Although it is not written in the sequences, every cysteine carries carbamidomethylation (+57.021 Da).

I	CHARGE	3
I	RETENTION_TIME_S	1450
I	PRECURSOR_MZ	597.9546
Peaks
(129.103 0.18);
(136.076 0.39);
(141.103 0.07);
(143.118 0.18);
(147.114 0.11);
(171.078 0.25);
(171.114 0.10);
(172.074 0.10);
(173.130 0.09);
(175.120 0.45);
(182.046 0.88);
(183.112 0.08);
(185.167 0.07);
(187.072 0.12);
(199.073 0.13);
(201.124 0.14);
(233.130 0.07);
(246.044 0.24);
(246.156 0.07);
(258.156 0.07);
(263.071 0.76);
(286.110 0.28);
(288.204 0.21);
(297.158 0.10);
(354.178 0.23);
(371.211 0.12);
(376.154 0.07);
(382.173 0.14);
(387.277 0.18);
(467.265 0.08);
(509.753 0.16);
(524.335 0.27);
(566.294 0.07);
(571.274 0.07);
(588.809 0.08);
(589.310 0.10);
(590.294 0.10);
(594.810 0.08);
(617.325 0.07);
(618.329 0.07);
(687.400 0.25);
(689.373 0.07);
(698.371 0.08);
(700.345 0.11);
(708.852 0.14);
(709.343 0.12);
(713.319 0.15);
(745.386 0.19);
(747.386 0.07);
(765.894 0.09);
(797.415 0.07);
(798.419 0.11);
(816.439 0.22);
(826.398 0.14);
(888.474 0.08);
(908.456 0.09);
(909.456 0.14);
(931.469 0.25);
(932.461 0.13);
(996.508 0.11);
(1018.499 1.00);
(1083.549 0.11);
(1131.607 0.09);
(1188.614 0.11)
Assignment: DM[+15.9949]LGGNGISDEYHVIR
Assignment confidence: very high, 99%
Close rivals: nothing close
Modified residues: oxidation on M2
Mass error: +9.0 ppm
Intensity explained: 52%
Bond coverage: 12 of 15
Protein match: Glutaryl-CoA dehydrogenase, mitochondrial (GCDH, Q92947)
Protein's organism: Homo sapiens
Matched peaks:
ion	m/z
y1	175.120
y2	288.204
y3	387.277
y4	524.335
y5	687.400
y6	816.439
y7	931.469
y8	1018.499
y8²⁺	509.753
y9²⁺	566.294
y10	1188.614
y10²⁺	594.810
y13²⁺	708.852
b2	263.071
b3	376.154
y6-H2O	798.419
y13-NH3²⁺	700.345
b2-CH4SO	199.073
int(LG-CO)	143.118
int(LG)	171.114
int(GN)	172.074
int(IS-CO)	173.130
int(IS-H2O)	183.112
int(IS)	201.124
imm. Y	136.076

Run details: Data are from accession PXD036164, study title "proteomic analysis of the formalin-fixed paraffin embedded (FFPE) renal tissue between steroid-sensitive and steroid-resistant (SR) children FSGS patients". The biological source of the sample is Homo sapiens. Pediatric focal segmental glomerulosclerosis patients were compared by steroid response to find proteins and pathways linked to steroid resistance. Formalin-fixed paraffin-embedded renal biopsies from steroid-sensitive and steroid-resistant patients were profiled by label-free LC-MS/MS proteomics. Conditions of this sample: material: kidney biopsy, formalin-fixed paraffin-embedded; clinical group: focal segmental glomerulosclerosis (children). Proteolysis: trypsin. Spectra were recorded on Q Exactive HF using HCD fragmentation.